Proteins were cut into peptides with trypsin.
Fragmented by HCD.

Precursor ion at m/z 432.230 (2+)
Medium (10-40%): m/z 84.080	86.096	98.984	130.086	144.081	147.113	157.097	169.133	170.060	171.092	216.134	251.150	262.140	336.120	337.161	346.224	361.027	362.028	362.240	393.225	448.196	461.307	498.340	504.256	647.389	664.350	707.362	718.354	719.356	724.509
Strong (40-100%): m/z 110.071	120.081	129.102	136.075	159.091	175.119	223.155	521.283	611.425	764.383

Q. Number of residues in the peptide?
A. 7 residues long.

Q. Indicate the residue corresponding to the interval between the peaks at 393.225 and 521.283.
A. The difference is 128.058, which corresponds to glutamine (Q), residue mass 128.059.

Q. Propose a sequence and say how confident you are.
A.
#1 VGWQFAR: 99%

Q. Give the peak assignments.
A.
ion	m/z
imm F	120.081
a2	129.102
b2	157.097
imm W	159.091
y1	175.119
y3	393.225
y4-NH3	504.256
y4	521.283
y5	707.362
y6	764.383

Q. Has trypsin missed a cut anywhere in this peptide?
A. No missed sites.

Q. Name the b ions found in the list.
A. b2.

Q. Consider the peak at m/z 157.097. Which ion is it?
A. m/z 157.097 represents b2, namely the first 2 residues (VG), charge 1+.